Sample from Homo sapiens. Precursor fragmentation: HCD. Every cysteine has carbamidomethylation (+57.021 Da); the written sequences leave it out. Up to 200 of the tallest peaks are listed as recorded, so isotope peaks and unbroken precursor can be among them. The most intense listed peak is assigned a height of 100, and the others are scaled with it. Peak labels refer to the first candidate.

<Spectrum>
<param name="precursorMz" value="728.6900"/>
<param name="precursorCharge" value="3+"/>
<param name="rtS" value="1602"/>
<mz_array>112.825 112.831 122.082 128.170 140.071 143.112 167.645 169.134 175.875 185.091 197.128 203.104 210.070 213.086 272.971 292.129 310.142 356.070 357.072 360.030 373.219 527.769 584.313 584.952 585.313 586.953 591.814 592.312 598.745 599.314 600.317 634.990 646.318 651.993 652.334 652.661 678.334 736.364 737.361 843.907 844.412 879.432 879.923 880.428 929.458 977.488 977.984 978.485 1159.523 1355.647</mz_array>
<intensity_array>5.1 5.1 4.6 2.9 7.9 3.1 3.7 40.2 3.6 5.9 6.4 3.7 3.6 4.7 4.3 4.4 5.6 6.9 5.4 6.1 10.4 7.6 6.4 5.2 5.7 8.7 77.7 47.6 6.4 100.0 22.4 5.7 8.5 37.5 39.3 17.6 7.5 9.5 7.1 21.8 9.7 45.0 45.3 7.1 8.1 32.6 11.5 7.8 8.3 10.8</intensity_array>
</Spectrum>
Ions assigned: 169.134 -> int(PV-CO), 185.091 -> int(PS), 197.128 -> int(PV), 203.104 -> a2, 213.086 -> b2-H2O, 310.142 -> b3-H2O, 373.219 -> y3, 527.769 -> y9^2, 591.814 -> y10^2, 592.312 -> y10^2 isotope, 599.314 -> y5, 600.317 -> y5 isotope, 651.993 -> y18^3, 652.334 -> y18^3 isotope, 736.364 -> y13^2, 843.907 -> y15^2, 844.412 -> y15^2 isotope, 879.432 -> y16^2, 977.488 -> y18^2, 977.984 -> y18^2 isotope, 978.485 -> y18^2 2nd isotope
Potential peptides:
#1 ETPVASQSSDKPSRDPETPR 0.90
Theoretical neutral mass: 2183.0455 Da
Precursor error: +1.2 ppm